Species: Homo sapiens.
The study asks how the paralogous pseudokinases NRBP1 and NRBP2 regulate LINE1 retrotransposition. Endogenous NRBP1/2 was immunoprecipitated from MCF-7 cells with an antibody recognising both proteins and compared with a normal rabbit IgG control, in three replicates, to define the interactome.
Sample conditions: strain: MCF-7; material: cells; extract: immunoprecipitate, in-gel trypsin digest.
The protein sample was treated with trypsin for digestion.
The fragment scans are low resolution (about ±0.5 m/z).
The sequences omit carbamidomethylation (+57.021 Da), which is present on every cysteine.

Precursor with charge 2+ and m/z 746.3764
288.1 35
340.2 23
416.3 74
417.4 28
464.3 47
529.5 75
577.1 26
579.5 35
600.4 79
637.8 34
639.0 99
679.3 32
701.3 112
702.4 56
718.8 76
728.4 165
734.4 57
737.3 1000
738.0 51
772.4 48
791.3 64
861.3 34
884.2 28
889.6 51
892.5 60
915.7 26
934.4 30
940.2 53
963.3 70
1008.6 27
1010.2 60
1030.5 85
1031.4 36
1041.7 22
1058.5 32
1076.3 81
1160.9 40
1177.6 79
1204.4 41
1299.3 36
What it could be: {"SQVM(+15.99)DE(+14.02)ATALQLR": "90%"}
Mods: oxidation on M4 and methylation on E6
Molecular formula: C61H106N18O23S
Precursor error: -1.1 ppm
Intensity explained: 68%
Bond coverage: 10 of 12
Protein match: Plectin (PLEC, Q15149)
Neutral mass: 1490.738 Da
Annotation: 288.1: y2, 416.3: y3, 417.4: y3 13C, 577.1: b5, 600.4: y5, 639.0: y11(2+), 701.3: y6, 702.4: y6 13C, 737.3: prec-H2O(2+), 772.4: y7, 791.3: b7, 892.5: b8, 963.3: b9, 1030.5: y9, 1031.4: y9 13C, 1058.5: b10-H2O, 1076.3: b10, 1177.6: y10, 1204.4: b11